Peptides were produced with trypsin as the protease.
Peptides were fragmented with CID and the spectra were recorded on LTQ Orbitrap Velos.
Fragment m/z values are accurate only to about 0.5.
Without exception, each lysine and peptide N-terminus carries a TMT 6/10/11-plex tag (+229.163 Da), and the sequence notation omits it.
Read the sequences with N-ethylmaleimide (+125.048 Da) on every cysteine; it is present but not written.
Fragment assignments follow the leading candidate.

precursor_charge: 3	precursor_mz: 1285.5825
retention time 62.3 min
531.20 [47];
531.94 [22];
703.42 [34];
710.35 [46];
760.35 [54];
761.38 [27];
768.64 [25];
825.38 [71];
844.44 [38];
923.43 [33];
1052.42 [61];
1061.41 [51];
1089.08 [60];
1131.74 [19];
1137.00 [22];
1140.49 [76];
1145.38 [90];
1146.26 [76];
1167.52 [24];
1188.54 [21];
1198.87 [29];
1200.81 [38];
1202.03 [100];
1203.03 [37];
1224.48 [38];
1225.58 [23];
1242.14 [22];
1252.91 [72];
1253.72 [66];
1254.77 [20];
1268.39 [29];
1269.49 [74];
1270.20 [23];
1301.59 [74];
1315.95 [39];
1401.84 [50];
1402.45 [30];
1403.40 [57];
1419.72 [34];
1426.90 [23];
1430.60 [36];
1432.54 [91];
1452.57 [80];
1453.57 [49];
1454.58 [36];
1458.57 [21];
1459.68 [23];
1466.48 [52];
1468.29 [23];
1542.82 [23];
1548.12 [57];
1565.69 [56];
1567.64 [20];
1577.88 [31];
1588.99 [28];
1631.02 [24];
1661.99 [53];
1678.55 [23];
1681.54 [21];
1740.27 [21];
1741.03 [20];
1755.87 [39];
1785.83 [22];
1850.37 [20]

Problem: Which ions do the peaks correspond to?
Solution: b5(2+) = 531.20, y4 = 703.42, b9(2+) = 710.35, y5 = 760.35, y5 isotope = 761.38, b11(2+) = 825.38, y6 = 923.43, y7 = 1052.42, b5 = 1061.41, b15(2+) = 1089.08, b16(2+) = 1145.38, y8 = 1167.52, b17(2+) = 1202.03, y9 = 1224.48, y9 isotope = 1225.58, b18(2+) = 1315.95, b20(2+) = 1401.84, b9 = 1419.72, y10 = 1452.57, y10 isotope = 1453.57, b21(2+) = 1466.48, b22(2+) = 1548.12, y11 = 1565.69, b23-H2O(2+) = 1567.64, b26(2+) = 1740.27, y26(2+) = 1755.87

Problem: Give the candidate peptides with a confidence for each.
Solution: DKEDDGGEDDDANCNLICGDEYGPETK
ID confidence: 0.99

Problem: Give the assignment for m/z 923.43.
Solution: m/z 923.43 is due to y6, that is, the last 6 residues (YGPETK), charge 1+.

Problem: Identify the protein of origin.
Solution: ATP-dependent RNA helicase A (Dhx9, O70133), residues 597 to 623.